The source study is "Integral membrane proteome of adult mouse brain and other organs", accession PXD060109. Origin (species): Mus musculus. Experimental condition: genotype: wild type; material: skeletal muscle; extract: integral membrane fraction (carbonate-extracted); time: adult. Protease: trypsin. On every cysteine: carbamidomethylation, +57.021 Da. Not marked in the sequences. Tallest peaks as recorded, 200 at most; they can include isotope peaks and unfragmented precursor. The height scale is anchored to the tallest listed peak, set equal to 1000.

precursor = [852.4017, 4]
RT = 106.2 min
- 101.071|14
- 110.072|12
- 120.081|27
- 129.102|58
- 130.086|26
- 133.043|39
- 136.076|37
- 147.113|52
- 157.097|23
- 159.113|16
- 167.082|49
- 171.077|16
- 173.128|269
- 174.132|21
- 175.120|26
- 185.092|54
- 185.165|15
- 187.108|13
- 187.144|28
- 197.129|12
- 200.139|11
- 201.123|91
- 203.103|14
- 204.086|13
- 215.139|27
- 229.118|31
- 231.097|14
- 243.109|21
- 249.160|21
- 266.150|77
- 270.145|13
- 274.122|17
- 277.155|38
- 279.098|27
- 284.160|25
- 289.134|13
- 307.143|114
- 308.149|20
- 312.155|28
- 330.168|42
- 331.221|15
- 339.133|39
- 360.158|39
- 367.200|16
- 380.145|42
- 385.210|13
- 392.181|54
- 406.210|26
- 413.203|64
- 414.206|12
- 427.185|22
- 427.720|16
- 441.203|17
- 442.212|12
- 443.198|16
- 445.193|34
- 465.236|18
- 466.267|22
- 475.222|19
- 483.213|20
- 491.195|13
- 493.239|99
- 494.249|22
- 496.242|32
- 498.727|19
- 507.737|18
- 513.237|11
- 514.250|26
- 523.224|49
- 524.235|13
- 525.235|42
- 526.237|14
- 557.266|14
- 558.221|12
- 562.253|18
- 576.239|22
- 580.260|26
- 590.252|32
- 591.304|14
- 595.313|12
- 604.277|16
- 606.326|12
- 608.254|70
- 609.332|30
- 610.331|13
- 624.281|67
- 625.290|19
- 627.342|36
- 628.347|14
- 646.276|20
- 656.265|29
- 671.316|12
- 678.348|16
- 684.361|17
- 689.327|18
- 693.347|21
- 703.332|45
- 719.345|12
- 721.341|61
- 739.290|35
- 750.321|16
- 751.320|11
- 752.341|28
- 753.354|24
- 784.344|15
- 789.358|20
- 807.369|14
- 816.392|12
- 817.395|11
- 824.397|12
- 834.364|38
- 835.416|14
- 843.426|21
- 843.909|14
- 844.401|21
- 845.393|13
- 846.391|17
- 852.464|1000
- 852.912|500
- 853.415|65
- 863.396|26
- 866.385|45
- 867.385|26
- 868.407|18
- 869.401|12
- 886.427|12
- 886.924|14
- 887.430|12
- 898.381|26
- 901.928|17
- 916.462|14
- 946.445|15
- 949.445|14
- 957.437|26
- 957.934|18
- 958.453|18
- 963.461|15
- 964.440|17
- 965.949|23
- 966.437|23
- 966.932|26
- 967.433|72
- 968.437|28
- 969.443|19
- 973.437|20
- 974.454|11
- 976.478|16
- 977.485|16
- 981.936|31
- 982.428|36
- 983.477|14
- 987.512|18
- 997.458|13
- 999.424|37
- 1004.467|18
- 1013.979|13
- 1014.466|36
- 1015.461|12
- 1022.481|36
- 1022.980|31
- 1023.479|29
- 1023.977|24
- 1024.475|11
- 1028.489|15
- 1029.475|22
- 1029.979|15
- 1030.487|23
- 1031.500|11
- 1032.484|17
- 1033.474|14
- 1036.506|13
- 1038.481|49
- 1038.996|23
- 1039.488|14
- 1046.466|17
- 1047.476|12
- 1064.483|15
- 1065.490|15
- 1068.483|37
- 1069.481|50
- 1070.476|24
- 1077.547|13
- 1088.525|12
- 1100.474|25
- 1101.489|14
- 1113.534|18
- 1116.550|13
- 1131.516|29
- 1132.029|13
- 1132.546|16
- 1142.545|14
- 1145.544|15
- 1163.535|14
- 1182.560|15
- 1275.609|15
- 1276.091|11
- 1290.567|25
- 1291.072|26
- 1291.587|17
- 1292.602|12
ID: unknown
Measured neutral mass: 3405.578 Da